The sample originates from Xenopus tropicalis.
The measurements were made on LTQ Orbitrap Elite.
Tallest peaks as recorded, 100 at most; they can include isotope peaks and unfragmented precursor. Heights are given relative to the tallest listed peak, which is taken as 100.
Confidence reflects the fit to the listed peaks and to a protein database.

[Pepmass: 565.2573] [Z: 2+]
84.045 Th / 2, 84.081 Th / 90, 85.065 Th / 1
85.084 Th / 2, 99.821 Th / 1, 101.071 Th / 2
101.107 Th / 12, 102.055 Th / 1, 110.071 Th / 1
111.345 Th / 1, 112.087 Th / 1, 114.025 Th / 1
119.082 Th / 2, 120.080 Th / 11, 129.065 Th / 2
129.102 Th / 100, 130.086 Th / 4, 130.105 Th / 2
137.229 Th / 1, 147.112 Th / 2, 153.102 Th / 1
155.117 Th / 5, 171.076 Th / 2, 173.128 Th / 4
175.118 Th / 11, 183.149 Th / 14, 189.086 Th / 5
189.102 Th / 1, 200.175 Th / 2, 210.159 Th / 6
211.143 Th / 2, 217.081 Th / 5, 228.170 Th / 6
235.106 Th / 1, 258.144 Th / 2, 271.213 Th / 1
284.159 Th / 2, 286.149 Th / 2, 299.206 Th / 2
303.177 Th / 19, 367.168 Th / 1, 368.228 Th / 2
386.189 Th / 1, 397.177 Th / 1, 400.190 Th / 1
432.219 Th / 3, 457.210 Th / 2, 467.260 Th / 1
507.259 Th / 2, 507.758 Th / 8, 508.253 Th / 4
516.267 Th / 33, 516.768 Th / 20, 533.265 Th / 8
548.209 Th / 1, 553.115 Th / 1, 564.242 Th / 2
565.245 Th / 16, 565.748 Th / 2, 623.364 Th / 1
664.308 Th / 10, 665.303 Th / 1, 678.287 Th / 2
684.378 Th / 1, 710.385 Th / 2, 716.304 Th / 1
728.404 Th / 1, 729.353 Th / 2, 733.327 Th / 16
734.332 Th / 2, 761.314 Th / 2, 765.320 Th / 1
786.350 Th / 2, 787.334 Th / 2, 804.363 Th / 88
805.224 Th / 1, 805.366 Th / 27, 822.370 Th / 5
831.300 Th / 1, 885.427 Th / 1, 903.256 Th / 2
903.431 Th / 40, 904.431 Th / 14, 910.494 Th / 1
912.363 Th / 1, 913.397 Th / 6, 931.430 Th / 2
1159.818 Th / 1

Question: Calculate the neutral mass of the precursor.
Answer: The expression (m/z − 1.00728) × 2 evaluates to 1128.500 Da.

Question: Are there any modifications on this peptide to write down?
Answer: Yes, this peptide has phosphorylation on S4.

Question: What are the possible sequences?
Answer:
#1 KVAS[+79.9663]MTEQR | high

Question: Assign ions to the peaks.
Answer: 84.081 -> Imm-K-NH3; 804.363 -> y7-H3PO4+; 903.431 -> y8-H3PO4+; 516.267 -> prec-H3PO4++; 805.366 -> y7-H3PO4+ 13C; 516.768 -> prec-H3PO4++ 13C; 303.177 -> y2+; 733.327 -> y6-H3PO4+; 904.431 -> y8-H3PO4+ 13C; 101.107 -> a1+; 175.118 -> y1+; 664.308 -> y5+; 533.265 -> y4+; 228.170 -> b2+; 210.159 -> b2-H2O+; 432.219 -> y3+; 734.332 -> y6-H3PO4+ 13C; 368.228 -> b4-H3PO4+; 729.353 -> b7-H3PO4+; 84.045 -> Imm-E-H2O; 85.084 -> Imm-K-NH3 13C; 299.206 -> b3+; 286.149 -> y2-NH3+; 101.071 -> Imm-Q; 200.175 -> a2+; 211.143 -> b2-NH3+; 271.213 -> a3+; 665.303 -> y5+ 13C; 112.087 -> Imm-R-NH3; 831.300 -> y6+; 102.055 -> Imm-E; 367.168 -> y6-H3PO4++

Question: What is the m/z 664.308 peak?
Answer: m/z 664.308 is labelled y5+, which refers to the last 5 residues (MTEQR), charge 1+.

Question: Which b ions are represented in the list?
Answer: b2 and b3.